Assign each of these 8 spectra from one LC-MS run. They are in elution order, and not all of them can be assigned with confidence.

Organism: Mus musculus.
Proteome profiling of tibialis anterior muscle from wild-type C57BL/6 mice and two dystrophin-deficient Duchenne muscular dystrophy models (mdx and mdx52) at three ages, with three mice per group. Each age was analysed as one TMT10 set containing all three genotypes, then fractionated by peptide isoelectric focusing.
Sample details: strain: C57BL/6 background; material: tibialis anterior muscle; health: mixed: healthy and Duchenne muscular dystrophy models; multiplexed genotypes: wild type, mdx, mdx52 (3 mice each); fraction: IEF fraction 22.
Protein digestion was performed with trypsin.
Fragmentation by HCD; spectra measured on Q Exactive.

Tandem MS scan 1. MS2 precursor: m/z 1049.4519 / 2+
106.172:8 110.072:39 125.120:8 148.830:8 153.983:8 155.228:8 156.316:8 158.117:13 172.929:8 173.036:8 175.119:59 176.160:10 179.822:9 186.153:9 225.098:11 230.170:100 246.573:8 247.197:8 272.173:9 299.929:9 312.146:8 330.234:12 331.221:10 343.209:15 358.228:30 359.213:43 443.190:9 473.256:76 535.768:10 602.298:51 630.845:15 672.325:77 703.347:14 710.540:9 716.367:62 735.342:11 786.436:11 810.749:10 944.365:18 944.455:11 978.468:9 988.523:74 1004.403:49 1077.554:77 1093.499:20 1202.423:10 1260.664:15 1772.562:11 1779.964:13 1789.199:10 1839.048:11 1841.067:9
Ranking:
1) (+229.16)-QDETFQDGC(+57.02)DSHLC(+57.02)R picked at isotope +1	almost certain
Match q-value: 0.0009; Neutral mass: 2096.889 Da (M+1 peak)
Assignments:
110.072  H immonium
175.119  y1
230.170  tag ion
330.234  a1
358.228  b1
473.256  b2
602.298  b3
672.325  y5
703.347  b4
978.468  b6
1004.403  y8
1093.499  b7

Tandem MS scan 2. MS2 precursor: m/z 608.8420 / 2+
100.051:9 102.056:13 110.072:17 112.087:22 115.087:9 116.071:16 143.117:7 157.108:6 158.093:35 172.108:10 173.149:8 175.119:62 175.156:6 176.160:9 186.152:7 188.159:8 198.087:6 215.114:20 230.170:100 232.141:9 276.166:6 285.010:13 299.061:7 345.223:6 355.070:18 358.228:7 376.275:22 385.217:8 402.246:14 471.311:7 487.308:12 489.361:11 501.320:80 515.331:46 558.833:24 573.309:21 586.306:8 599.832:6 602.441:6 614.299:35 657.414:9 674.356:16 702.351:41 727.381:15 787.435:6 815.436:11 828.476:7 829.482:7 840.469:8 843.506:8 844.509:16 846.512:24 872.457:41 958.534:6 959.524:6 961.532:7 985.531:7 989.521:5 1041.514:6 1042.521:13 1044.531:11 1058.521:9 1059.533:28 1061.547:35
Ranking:
1) (+229.16)-DK(+100.02)ELGLGR	highly likely
Error: +2.7 ppm; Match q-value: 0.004; Neutral mass: 1215.669 Da
Assignments:
102.056  E immonium
112.087  R-NH3 immonium
157.108  y1-H2O
158.093  y1-NH3
175.119  y1
215.114  y2-NH3
230.170  tag ion
232.141  y2
345.223  y3
385.217  y4-NH3
402.246  y4
515.331  y5
573.309  b2
599.832  parent-H2O++
674.356  a3
702.351  b3
787.435  a4
815.436  b4
872.457  b5

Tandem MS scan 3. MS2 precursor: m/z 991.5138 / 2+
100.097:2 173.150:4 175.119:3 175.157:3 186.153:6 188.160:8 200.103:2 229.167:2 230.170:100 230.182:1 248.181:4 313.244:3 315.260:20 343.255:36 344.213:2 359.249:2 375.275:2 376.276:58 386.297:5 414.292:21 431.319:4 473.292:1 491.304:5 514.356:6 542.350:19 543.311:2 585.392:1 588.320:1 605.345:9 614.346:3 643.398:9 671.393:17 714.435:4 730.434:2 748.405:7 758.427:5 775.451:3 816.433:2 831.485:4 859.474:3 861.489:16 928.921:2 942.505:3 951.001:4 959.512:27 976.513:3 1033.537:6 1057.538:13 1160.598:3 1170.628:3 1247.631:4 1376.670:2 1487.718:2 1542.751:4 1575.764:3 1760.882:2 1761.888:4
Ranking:
1) (+229.16)-LAQESTM(+15.99)DIE(+14.02)NDK(+229.16)	highly likely
Error: +2.6 ppm; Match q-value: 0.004; Neutral mass: 1981.013 Da
Assignments:
200.103  int(AQ)
230.170  tag ion
315.260  a1
343.255  b1
359.249  y1-NH3
376.276  y1
386.297  a2
414.292  b2
473.292  y2-H2O
491.304  y2
514.356  a3
542.350  b3
588.320  y3-NH3
605.345  y3
643.398  a4
671.393  b4
730.434  a5
748.405  y4
758.427  b5
859.474  b6
861.489  y5
942.505  b7-CH4SO
959.512  parent-CH4SO++
976.513  y6
1057.538  b8-CH4SO
1160.598  y8-CH4SO
1170.628  b9-CH4SO
1247.631  y9-CH4SO
1376.670  y10-CH4SO
1542.751  b12-CH4SO
1575.764  y12-CH4SO

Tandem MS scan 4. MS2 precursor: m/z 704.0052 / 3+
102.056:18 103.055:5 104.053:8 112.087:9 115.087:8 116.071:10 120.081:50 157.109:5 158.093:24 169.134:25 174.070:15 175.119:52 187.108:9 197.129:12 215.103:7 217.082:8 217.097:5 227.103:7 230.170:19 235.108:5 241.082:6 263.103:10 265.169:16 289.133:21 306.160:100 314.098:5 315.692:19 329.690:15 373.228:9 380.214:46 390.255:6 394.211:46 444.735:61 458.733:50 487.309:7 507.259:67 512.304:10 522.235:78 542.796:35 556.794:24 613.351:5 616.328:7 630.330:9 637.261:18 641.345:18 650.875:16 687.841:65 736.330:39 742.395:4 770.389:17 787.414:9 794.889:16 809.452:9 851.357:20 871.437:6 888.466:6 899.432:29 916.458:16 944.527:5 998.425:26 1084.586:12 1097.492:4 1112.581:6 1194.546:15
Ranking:
1) (+229.16)-E(+14.02)REEEPVFDVDSEMR	highly likely
Error: +2.4 ppm; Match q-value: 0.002; Neutral mass: 2108.994 Da
Assignments:
102.056  E immonium
104.053  M immonium
112.087  R-NH3 immonium
120.081  F immonium
157.109  y1-H2O
158.093  y1-NH3
169.134  int(PV-CO)
175.119  y1
187.108  int(DV-CO)
197.129  int(PV)
215.103  int(DV)
217.082  int(SE)
227.103  int(EP)
230.170  tag ion
235.108  int(FD-CO)
263.103  int(FD)
265.169  b2++
289.133  y2-NH3
306.160  y2
329.690  b3++
373.228  b1
394.211  b4++
458.733  b5++
507.259  b6++
512.304  b2-NH3
522.235  y4
556.794  b7++
630.330  b8++
637.261  y5
641.345  b3-NH3
687.841  b9++
736.330  y6
770.389  b4-NH3
787.414  b4
794.889  b11++
851.357  y7
888.466  a5
899.432  b5-NH3
916.458  b5
998.425  y8
1084.586  a7
1097.492  y9
1112.581  b7
1194.546  y10

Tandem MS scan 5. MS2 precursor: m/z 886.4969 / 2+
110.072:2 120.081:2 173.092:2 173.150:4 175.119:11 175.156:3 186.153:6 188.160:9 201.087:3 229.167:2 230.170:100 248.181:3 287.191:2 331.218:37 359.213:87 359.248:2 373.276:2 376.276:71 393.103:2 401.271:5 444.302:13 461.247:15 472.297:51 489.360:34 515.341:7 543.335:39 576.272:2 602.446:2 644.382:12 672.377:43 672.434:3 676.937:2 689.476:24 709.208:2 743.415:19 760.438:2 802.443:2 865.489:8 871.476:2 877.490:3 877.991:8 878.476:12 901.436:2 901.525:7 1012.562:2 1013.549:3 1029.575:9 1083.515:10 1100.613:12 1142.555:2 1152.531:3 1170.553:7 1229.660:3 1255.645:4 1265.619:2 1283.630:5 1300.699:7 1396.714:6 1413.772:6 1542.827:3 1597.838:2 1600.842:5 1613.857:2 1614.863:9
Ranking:
1) (+229.16)-ELAEAQD(-18.01)DSILK(+229.16)	about even
2) (+229.16)-ELAEAQDD(-18.01)SILK(+229.16)	about even
Neutral mass: 1770.979 Da
Assignments for the leading candidate:
173.092  int(AE-CO)
201.087  int(AE)
230.170  tag ion
331.218  a1
359.213  b1
359.248  y1-NH3
376.276  y1
444.302  a2
472.297  b2
489.360  y2
515.341  a3
543.335  b3
602.446  y3
644.382  a4
672.377  b4
689.476  y4
743.415  b5
871.476  b6
877.490  parent-H2O++
877.991  parent-NH3++
901.525  y6
1012.562  y7-NH3
1029.575  y7
1083.515  b8
1100.613  y8
1142.555  a9
1152.531  b9-H2O
1170.553  b9
1229.660  y9
1255.645  a10
1265.619  b10-H2O
1283.630  b10
1300.699  y10
1396.714  b11
1413.772  y11

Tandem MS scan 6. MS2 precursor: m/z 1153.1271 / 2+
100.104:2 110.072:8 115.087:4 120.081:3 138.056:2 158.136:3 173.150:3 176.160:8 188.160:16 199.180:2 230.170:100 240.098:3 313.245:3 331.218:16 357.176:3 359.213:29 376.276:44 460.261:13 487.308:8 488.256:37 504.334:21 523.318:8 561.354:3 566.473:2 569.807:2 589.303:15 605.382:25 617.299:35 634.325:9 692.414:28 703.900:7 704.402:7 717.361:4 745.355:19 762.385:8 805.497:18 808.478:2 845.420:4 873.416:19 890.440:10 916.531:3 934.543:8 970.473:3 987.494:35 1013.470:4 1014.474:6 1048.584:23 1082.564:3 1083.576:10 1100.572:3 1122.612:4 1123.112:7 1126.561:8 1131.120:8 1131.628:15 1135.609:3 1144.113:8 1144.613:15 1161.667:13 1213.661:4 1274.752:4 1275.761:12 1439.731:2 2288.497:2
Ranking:
1) (+229.16)-EEEQQ(+0.98)RLINELSTQK(+229.16) picked at isotope +1	more likely than not
2) (+229.16)-EEEQ(+0.98)QRLINELSTQK(+229.16) picked at isotope +1	less likely
Neutral mass: 2304.240 Da (M+1 peak)
Assignments for the leading candidate:
230.170  tag ion
331.218  a1
357.176  int(INE)
359.213  b1
376.276  y1
460.261  a2
487.308  y2-NH3
488.256  b2
504.334  y2
589.303  a3
605.382  y3
617.299  b3
692.414  y4
717.361  a4
745.355  b4
805.497  y5
916.531  y6-H2O
934.543  y6
1013.470  b6-NH3
1014.474  b6-NH3 13C
1048.584  y7
1126.561  b7-NH3
1144.113  parent-NH3++
1144.613  parent-NH3++ 13C
1161.667  y8
1274.752  y9
1275.761  y9 13C

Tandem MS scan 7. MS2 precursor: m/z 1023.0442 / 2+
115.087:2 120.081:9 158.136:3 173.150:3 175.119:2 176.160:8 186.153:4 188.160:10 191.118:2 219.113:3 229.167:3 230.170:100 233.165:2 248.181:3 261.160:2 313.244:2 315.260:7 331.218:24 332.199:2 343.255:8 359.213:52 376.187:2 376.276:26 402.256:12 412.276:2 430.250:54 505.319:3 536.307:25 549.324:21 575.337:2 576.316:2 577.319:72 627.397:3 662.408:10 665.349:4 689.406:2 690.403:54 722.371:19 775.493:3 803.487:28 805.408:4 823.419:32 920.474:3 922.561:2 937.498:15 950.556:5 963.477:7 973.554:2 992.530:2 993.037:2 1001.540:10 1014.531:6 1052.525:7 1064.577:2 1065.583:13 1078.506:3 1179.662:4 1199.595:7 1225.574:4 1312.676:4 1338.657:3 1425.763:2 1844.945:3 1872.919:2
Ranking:
1) (+229.16)-EAFLLFDRTGEC(+57.02)K(+229.16) picked at isotope +1	highly likely
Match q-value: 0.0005; Neutral mass: 2044.074 Da (M+1 peak)
Assignments:
120.081  F immonium
191.118  int(AF-CO)
219.113  int(AF)
230.170  tag ion
233.165  int(FL-CO)
261.160  int(FL)
331.218  a1
332.199  int(AFL)
359.213  b1
376.187  int(LFD)
376.276  y1
402.256  a2
430.250  b2
536.307  y2
549.324  a3
577.319  b3
662.408  a4
665.349  y3
690.403  b4
722.371  y4
775.493  a5
803.487  b5
805.408  y5-H2O
823.419  y5
922.561  a6
950.556  b6
1065.583  b7

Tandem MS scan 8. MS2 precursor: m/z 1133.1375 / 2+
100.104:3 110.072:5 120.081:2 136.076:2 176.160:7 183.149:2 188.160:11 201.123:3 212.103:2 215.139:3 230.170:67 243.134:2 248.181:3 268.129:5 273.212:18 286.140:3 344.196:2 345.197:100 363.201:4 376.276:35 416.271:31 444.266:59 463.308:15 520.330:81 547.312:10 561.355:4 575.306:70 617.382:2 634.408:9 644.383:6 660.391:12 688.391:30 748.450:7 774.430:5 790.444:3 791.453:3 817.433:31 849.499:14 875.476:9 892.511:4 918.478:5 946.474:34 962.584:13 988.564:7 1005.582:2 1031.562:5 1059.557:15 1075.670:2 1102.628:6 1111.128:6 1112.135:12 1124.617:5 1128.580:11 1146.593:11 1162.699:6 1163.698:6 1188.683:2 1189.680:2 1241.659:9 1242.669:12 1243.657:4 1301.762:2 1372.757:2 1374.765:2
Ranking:
1) (+229.16)-DVMLEELSLLTN(+0.98)RGSK(+229.16) picked at isotope +1	highly likely
Neutral mass: 2264.260 Da (M+1 peak)
Assignments:
201.123  int(LS)
215.139  int(LT)
230.170  tag ion
243.134  int(LE)
345.197  b1
376.276  y1
416.271  a2
444.266  b2
463.308  y2
520.330  y3
547.312  a3
575.306  b3
660.391  a4
688.391  b4
774.430  y5-NH3
791.453  y5
817.433  b5
875.476  y6-NH3
892.511  y6
918.478  a6
946.474  b6
988.564  y7-NH3
1005.582  y7
1031.562  a7
1059.557  b7
1128.580  b8-H2O
1146.593  b8
1188.683  y9-NH3
1189.680  y9-NH3 13C
1241.659  b9-H2O
1242.669  b9-H2O 13C
1301.762  y10-NH3
1372.757  b10